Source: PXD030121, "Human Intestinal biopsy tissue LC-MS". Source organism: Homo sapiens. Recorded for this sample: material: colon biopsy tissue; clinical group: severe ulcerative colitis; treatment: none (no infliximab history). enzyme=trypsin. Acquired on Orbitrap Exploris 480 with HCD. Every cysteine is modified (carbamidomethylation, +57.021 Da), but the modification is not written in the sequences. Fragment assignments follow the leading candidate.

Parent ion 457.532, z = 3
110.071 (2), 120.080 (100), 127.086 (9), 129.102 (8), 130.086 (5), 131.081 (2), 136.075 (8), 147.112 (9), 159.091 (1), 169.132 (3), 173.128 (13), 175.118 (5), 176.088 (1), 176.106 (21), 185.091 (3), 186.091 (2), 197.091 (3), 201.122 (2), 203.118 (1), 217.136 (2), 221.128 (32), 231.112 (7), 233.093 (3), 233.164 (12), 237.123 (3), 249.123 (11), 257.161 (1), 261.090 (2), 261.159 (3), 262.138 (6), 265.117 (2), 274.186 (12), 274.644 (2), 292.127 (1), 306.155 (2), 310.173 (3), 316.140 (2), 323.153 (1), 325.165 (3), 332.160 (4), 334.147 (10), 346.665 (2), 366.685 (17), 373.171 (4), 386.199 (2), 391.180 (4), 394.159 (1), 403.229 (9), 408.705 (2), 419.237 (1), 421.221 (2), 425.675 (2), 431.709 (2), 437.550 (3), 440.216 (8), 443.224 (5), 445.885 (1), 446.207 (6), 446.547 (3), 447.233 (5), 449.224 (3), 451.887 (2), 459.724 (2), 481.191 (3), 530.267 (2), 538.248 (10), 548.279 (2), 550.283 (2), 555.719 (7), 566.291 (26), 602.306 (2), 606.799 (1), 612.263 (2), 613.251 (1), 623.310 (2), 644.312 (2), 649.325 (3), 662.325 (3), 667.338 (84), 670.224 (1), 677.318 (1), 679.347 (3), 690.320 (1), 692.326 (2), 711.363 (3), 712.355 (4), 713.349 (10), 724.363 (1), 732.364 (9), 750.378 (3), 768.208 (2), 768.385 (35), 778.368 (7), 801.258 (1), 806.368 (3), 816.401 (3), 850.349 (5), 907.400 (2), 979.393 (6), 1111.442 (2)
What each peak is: Imm-H (110.071) | Imm-F (120.080) | y1-H2O (129.102) | y1-NH3 (130.086) | Imm-Y (136.075) | y1 (147.112) | a2 (233.164) | b2 (261.159) | y2 (310.173) | y6 2+ (425.675) | y7-H2O 2+ (481.191) | y8 2+ (555.719) | y9 2+ (612.263) | y5 (690.320) | y6 (850.349) | y7 (979.393)
Top candidate: FLMECNHEYK [0.95]
Chemical formula: C60H87N15O18S2 | Theoretical neutral mass: 1369.5795 Da | Matched intensity: 26% | Bonds covered: 7 of 9 | From protein: Sorting nexin-9 (SNX9, Q9Y5X1) | Protein's organism: Homo sapiens | Neutral mass: 1369.574 Da | Order not fixed by the main ion series: N6-E8